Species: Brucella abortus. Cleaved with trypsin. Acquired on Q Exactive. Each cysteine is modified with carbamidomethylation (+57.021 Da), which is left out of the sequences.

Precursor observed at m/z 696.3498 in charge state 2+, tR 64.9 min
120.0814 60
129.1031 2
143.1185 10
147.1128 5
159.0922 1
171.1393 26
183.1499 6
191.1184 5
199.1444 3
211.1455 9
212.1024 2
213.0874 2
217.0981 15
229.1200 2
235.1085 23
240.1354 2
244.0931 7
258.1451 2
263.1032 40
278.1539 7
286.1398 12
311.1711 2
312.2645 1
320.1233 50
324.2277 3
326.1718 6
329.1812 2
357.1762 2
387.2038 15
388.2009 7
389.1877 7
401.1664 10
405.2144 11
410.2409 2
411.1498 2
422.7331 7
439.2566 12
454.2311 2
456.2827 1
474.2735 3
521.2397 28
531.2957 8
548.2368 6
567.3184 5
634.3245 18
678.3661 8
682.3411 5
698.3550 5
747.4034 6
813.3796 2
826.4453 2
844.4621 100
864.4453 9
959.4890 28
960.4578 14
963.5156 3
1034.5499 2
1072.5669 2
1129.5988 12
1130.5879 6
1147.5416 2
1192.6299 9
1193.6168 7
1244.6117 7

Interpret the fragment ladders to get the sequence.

The precursor at m/z 696.3498, charge 2+, has a neutral mass of 1390.685 Da.

Take water plus a proton (19.018) as the start and read the y series from the C-terminus:
y1 147.1128: +128.0950 = K
y2 278.1539: +131.0411 = M
y4 521.2397: +243.0858 = possibly D + Q, or E + N, or G + W (order not shown)
y5 634.3245: +113.0848 = L/I
y6 747.4034: +113.0789 = L/I
y7 844.4621: +97.0587 = P
y8 959.4890: +115.0269 = D
y9 1072.5669: +113.0779 = L/I
y10 1129.5988: +57.0319 = G
y11 1244.6117: +115.0129 = D
Taking the last y ion from MH+ leaves 147.08 = F

b fragments, read from the N-terminus, starting with one proton (1.007):
b2 263.1032: +262.0959 = possibly D + F, or M + M (order not shown)
b3 320.1233: +57.0201 = G
b5 548.2368: +228.1135 = possibly D + L/I, or E + V (order not shown)

Result: FDGLDPLL(243.0858 Da)MK, incomplete where a mass is shown. Read L as L or I.

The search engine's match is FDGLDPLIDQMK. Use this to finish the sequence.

- DQ: calculated 243.086, observed 243.0858
Its calculated mass is 1390.680 Da, and the precursor gives 1390.685.

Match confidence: 99%
Peaks accounted for:
ion	m/z
y1	147.1128
y2	278.1539
y4	521.2397
y5	634.3245
y6	747.4034
y7	844.4621
y7(2+)	422.7331
y8	959.4890
y9	1072.5669
y10	1129.5988
y11	1244.6117
b2	263.1032
b3	320.1233
b5	548.2368
y1-H2O	129.1031
y3-H2O	388.2009
y3-NH3	389.1877
y7-H2O	826.4453
a2	235.1085
PL-CO internal	183.1499
PL internal	211.1455
DP internal	213.0874
LD internal	229.1200
DQ internal	244.0931
DGL internal	286.1398
PLI internal	324.2277
LDP internal	326.1718
IDQ internal	357.1762
DGLD internal	401.1664
LDPL internal	439.2566
PLIDQ internal	567.3184
PLIDQM internal	698.3550
immonium F	120.0814
Probable second peptide in the scan: VVGTAVWFGPVMK (2+), giving b2 199.1444, y4 474.2735, y5 531.2957, y6 678.3661, y7 864.4453, y8 963.5156, y9 1034.5499